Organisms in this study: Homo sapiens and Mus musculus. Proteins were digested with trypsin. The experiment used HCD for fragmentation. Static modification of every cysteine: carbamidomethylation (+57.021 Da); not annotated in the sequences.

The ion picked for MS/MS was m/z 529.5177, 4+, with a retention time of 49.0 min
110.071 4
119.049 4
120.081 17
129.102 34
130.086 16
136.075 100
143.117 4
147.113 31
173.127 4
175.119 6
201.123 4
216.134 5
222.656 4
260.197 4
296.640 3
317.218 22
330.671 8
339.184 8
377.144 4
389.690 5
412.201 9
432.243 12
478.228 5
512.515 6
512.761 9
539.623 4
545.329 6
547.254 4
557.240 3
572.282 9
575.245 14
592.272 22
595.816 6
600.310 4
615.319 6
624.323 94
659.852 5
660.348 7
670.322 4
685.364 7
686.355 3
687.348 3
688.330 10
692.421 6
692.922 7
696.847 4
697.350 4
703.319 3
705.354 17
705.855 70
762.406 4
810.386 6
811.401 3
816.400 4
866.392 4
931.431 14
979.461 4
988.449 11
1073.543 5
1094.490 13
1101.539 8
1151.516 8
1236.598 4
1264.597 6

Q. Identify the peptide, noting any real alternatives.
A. SKFDNLYGCRESLIDGIK, probability 0.99

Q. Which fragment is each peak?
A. 120.081 [imm. F], 129.102 [y1-18], 130.086 [y1-17], 136.075 [imm. Y], 147.113 [y1], 173.127 [internal SL-28], 201.123 [internal SL], 216.134 [b2], 260.197 [y2], 296.640 [b5^2+], 317.218 [y3], 377.144 [internal FDN], 432.243 [y4], 478.228 [b4], 545.329 [y5], 575.245 [b5-17], 592.272 [b5], 595.816 [y10^2+], 615.319 [y11-18^2+], 624.323 [y11^2+], 687.348 [b6-18], 688.330 [b6-17], 696.847 [y12-18^2+], 697.350 [y12-18^2+ isotope], 705.354 [b6], 705.855 [y12^2+]

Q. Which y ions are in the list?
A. y1, y2, y3, y4, y5, y10, y11 and y12.